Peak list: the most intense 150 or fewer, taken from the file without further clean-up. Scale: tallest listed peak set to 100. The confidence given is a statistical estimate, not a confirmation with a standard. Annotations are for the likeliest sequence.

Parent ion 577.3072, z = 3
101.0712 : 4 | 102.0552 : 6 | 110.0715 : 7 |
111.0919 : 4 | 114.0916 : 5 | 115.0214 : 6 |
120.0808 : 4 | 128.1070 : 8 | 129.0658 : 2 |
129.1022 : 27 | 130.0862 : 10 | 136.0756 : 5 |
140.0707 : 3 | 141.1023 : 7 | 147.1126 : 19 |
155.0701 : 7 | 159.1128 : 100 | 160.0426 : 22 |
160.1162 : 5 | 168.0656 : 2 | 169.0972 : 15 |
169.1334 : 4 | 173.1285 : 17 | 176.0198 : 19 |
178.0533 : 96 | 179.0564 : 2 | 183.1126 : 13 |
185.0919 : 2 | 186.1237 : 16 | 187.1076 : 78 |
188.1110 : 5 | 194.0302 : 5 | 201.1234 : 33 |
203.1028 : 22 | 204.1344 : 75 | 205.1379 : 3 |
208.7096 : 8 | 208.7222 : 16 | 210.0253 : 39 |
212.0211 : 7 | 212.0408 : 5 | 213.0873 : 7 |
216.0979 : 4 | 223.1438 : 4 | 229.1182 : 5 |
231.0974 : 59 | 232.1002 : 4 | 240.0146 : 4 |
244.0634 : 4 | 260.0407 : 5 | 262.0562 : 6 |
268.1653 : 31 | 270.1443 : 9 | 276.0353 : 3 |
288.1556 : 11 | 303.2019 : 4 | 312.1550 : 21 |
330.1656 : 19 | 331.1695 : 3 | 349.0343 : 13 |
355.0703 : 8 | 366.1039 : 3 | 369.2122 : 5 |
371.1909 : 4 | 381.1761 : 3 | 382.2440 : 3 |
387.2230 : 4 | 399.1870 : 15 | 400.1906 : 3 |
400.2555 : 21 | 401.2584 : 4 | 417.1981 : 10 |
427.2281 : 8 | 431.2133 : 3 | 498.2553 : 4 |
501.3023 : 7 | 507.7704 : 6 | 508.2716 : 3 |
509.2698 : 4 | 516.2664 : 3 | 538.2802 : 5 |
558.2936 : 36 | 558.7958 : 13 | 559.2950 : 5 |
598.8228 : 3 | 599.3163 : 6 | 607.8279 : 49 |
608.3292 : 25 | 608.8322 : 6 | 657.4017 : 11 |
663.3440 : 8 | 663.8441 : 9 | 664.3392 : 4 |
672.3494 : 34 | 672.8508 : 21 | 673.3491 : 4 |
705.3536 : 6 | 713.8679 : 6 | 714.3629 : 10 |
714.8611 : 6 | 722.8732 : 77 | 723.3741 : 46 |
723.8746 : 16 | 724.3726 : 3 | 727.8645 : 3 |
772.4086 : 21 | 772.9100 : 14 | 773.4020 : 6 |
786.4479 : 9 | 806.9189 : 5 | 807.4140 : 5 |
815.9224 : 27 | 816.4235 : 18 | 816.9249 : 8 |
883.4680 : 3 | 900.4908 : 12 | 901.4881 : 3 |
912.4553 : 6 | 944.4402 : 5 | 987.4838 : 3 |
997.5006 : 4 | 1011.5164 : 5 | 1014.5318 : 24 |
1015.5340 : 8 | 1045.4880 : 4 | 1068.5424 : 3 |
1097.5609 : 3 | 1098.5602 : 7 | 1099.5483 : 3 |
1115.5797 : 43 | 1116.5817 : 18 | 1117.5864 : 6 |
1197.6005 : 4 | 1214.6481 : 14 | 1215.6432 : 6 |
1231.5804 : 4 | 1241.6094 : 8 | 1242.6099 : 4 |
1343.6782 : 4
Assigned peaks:
- 159.1128: a2
- 187.1076: b2
- 722.8732: y13²⁺
- 204.1344: y2
- 231.0974: TE internal
- 607.8279: y11²⁺
- 723.3741: y13²⁺ M+1
- 1115.5797: y10
- 558.2936: y10²⁺
- 672.3494: y12²⁺
- 201.1234: VT internal
- 268.1653: b3-H2O
- 129.1022: y1-H2O
- 815.9224: y15²⁺
- 608.3292: y11²⁺ M+1
- 1014.5318: y9
- 203.1028: TE-CO internal
- 400.2555: y4
- 772.4086: y14²⁺
- 312.1550: VTE-H2O internal
- 672.8508: y12²⁺ M+1
- 330.1656: VTE internal
- 147.1126: y1
- 1116.5817: y10 M+1
- 816.4235: y15²⁺ M+1
- 173.1285: VT-CO internal
- 186.1237: y2-H2O
- 723.8746: y13²⁺ M+2
- 169.0972: b2-H2O
- 772.9100: y14²⁺ M+1
- 1214.6481: y11
- 558.7958: y10²⁺ M+1
- 183.1126: VT-H2O internal
- 900.4908: y8
- 657.4017: y6
- 288.1556: SVT internal
- 714.3629: b13²⁺
- 130.0862: y1-NH3
- 417.1981: SVTE internal
- 270.1443: SVT-H2O internal
- 786.4479: y7
- 663.8441: y12-H2O²⁺ M+1
- 663.3440: y12-H2O²⁺
- 1015.5340: y9 M+1
- 816.9249: y15²⁺ M+2
- 501.3023: y5
- 1098.5602: y10-NH3
- 213.0873: TE-H2O internal
- 1117.5864: y10 M+2
- 102.0552: E immonium
- 599.3163: y11-NH3²⁺
- 507.7704: y9²⁺
- 714.8611: b13²⁺ M+1
- 608.8322: y11²⁺ M+2
- 1215.6432: y11 M+1
- 705.3536: b13-H2O²⁺
- 713.8679: y13-H2O²⁺
- 160.1162: a2 M+1
- 806.9189: y15-H2O²⁺
- 807.4140: y15-H2O²⁺ M+1
- 559.2950: y10²⁺ M+2
- 229.1182: EV internal
- 188.1110: b2 M+1
- 369.2122: b4-H2O
- 673.3491: y12²⁺ M+2
- 498.2553: b5-H2O
- 997.5006: y9-NH3
- 387.2230: b4
- 232.1002: TE internal M+1
- 401.2584: y4 M+1
- 303.2019: y3
- 216.0979: TN internal
- 205.1379: y2 M+1
- 431.2133: TEVT internal
- 508.2716: y9²⁺ M+1
- 724.3726: y13²⁺ M+3
- 901.4881: y8 M+1
- 1097.5609: y10-H2O
- 400.1906: NER internal
- 382.2440: y4-H2O
- 516.2664: b5
- 331.1695: VTE internal M+1
- 598.8228: y11-H2O²⁺
- 883.4680: y8-NH3
Rank 1: VSVTEVTNNERTPVGK
Estimated probability: 0.99
Elemental formula: C72H124N22O27
Calculated monoisotopic mass: 1728.9006 Da
Matched intensity: 75%
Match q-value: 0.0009

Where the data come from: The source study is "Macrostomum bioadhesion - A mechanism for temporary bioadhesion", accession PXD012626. The biological material was derived from Macrostomum lignano. Enzyme used for proteolysis: trypsin. Instrument used: Q Exactive. Fragmentation used: HCD.